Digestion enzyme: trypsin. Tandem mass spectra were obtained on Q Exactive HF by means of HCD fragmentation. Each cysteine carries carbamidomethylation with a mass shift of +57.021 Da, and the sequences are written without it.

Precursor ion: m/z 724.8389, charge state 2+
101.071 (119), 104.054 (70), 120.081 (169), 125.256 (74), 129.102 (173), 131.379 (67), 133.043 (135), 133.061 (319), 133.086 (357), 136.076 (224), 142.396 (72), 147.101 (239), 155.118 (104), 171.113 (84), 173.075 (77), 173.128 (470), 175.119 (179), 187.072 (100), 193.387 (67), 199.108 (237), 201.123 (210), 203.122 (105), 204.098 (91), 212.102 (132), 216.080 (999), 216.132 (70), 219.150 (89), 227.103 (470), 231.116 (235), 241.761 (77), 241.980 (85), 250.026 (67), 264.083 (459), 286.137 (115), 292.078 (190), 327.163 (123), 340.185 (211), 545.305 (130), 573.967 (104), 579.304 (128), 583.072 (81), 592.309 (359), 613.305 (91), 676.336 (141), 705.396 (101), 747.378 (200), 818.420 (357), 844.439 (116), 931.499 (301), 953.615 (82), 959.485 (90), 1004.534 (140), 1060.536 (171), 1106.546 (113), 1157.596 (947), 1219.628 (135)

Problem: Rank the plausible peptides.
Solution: CMPEIAAMGALER, 99%

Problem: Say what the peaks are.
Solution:
104.054,immonium M
133.043,a1
175.119,y1
264.083,a2
292.078,b2
340.185,int PEI
545.305,y5
579.304,y11++
676.336,y6
747.378,y7
818.420,y8
931.499,y9
1060.536,y10
1157.596,y11

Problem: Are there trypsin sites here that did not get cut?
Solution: No missed cleavages.